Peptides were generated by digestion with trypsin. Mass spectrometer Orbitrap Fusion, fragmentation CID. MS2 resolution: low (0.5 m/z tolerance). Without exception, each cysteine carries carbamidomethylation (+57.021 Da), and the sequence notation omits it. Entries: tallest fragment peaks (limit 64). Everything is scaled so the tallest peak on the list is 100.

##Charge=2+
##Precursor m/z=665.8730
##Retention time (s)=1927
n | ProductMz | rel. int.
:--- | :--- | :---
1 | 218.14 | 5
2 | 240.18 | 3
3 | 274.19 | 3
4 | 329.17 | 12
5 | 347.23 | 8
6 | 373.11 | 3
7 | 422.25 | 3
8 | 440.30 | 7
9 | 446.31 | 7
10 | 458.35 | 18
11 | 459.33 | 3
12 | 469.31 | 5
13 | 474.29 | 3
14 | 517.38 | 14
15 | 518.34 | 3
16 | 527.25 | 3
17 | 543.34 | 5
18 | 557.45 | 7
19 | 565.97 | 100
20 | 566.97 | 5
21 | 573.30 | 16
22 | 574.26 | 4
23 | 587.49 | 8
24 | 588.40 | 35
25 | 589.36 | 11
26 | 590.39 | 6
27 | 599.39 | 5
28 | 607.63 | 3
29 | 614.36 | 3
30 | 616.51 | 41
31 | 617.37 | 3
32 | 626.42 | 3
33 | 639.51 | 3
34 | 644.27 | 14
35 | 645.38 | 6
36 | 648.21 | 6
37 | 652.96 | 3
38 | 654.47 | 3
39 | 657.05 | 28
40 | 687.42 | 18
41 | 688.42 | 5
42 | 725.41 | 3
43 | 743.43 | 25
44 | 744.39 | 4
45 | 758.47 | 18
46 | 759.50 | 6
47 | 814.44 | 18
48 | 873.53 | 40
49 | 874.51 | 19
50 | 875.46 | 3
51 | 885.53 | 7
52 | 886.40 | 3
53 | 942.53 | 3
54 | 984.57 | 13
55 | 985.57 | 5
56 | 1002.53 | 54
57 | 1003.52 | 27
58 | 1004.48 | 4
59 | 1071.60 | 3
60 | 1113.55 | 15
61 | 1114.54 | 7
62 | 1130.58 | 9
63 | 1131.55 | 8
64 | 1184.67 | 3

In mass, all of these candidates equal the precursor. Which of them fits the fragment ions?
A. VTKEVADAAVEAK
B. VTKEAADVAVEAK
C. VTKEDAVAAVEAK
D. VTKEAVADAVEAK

VTKEDAVAAVEAK, option C. Matched b and y ions by option: 19 for A, 17 for B, 23 for C and 17 for D.

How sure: 0.99
Fragment assignments:
y2: 218.14
b3 or y3-H2O: 329.17
y3: 347.23
b4-H2O: 440.30
y4: 446.31
b4: 458.35
b4 isotope: 459.33
y5: 517.38
y5 isotope: 518.34
y11++: 565.97
b5: 573.30
b5 isotope: 574.26
y6: 588.40
y6 isotope: 589.36
y12++: 616.51
b6-H2O: 626.42
b6: 644.27
b6 isotope: 645.38
parent-H2O++: 657.05
y7: 687.42
y7 isotope: 688.42
b7-H2O: 725.41
b7: 743.43
b7 isotope: 744.39
y8: 758.47
y8 isotope: 759.50
b8: 814.44
y9: 873.53
y9 isotope: 874.51
b9: 885.53
b9 isotope: 886.40
b10: 984.57
y10: 1002.53
y10 isotope: 1003.52
b11: 1113.55
b11 isotope: 1114.54
y11: 1130.58
y11 isotope: 1131.55
b12: 1184.67